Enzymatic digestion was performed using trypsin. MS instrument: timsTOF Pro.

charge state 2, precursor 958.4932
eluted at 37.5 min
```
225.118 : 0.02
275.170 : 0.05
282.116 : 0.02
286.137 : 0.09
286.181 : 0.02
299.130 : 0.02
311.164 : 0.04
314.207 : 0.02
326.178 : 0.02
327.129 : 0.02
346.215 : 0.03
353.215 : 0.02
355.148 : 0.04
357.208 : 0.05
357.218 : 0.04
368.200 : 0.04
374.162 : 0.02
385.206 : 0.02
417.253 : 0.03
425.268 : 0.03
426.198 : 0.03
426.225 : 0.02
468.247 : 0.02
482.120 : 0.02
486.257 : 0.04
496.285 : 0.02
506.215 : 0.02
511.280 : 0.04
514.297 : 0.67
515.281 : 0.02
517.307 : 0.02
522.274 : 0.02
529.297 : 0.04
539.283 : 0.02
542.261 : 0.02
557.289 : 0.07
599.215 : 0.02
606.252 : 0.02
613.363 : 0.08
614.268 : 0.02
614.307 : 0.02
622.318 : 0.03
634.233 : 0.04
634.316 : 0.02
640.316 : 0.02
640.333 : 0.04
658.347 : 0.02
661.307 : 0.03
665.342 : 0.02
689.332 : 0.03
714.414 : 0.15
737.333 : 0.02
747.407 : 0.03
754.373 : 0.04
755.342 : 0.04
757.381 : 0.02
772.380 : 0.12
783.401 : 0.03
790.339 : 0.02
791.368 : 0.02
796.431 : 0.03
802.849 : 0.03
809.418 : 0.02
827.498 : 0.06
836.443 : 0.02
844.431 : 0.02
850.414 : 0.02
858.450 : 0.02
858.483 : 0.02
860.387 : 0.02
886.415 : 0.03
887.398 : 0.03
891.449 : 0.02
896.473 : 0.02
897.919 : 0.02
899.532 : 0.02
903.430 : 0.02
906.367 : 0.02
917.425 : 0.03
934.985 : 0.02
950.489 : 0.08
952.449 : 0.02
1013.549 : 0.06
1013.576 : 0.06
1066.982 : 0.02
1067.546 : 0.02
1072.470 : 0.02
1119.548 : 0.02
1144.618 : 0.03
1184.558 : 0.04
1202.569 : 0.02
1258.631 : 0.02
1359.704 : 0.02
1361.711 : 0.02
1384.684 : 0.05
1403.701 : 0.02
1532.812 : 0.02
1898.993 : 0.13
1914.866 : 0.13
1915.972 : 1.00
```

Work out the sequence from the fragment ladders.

The precursor at m/z 958.4932 with charge 2+ has a neutral mass of 1914.972 Da.

y series, reading in from the C-terminus, initial value water plus a proton (19.018):
y? 275.170: +256.152 = a gap that may be K + Q (this step gives no order)
y? 346.215: +71.045 = A
y? 417.253: +71.038 = A
y? 514.297: +97.044 = P
y? 613.363: +99.066 = V
y? 714.414: +101.051 = T
y? 827.498: +113.084 = L/I
y? 1013.549: +186.051 = a gap that may be A + D, or E + G (this step gives no order)
y? 1258.631: +245.082 = a gap that may be M + N (this step gives no order)
Spacing between the final y ion and MH+: 657.35 = unidentified residues

For the b series, read from the N-terminus and start from a proton (1.007):
b? 286.137: +285.130 = a gap that may be E + R, or V + W (this step gives no order)
b? 385.206: +99.069 = V
b? 486.257: +101.051 = T
b? 557.289: +71.032 = A
b? 658.347: +101.058 = T
b? 772.380: +114.033 = N
b? 903.430: +131.050 = M
b? 1202.569: +299.139 = unidentified residues

So far the sequence reads [gap 285.130]VTATNM[gap 186.051]LTVPAA[gap 256.152], with masses in place of the unread parts. Leu and Ile weigh the same, so both are written L.

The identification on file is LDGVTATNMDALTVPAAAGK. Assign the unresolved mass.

285.130 Da is LDG, whose residues add up to 285.132.
186.051 Da is DA, whose residues add up to 186.064.
256.152 Da is AGK, whose residues add up to 256.154.
Calculated mass 1914.972 Da; observed 1914.972 Da.

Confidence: 0.99
Fragment ions: y3 at 275.170; b3 at 286.137; internal-LTV at 314.207; y4 at 346.215; b4 at 385.206; y5 at 417.253; b5-H2O at 468.247; b5 at 486.257; y6 at 514.297; a6 at 529.297; b6-H2O at 539.283; b6 at 557.289; y7 at 613.363; b7-H2O at 640.333; b7 at 658.347; y8 at 714.414; b8-H2O at 754.373; b8-NH3 at 755.342; y16-H2O 2+ at 757.381; b8 at 772.380; y9 at 827.498; y18 2+ at 844.431; b9 at 903.430; y11 at 1013.549; b11-NH3 at 1072.470; y12 at 1144.618; b12-H2O at 1184.558; b12 at 1202.569; y13 at 1258.631; y14 at 1359.704; b14-H2O at 1384.684; p at 1915.972